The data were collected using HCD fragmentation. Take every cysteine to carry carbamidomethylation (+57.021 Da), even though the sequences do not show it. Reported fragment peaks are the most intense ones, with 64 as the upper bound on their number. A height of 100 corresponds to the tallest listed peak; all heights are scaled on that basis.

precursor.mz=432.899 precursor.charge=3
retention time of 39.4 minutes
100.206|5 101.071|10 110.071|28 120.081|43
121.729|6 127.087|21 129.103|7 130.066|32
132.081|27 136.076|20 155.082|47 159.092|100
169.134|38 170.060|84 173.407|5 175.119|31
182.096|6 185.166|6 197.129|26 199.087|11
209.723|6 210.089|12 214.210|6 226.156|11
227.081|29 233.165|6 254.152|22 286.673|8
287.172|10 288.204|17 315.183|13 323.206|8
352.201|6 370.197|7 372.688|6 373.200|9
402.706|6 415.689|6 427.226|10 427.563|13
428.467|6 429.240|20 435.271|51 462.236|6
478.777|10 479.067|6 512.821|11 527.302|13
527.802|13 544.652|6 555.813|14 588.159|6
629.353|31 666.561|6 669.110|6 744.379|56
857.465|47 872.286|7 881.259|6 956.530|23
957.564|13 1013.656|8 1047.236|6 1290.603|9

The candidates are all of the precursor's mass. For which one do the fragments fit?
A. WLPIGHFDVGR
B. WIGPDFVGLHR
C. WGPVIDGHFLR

C - WGPVIDGHFLR.

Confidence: 0.99
Matched peaks: 110.071 (imm(H)), 120.081 (imm(F)), 127.087 (internal GP-CO), 155.082 (internal GP), 159.092 (imm(W)), 169.134 (internal PV-CO), 175.119 (y(1)+), 197.129 (internal PV), 254.152 (internal GPV), 286.673 (y(4)++), 288.204 (y(2)+), 315.183 (y(5)++), 372.688 (y(6)++), 427.226 (p-NH3+++), 427.563 (p-NH3+++ M+1), 429.240 (y(7)++), 435.271 (y(3)+), 478.777 (y(8)++), 527.302 (y(9)++), 527.802 (y(9)++ M+1), 555.813 (y(10)++), 629.353 (y(5)+), 744.379 (y(6)+), 857.465 (y(7)+), 956.530 (y(8)+)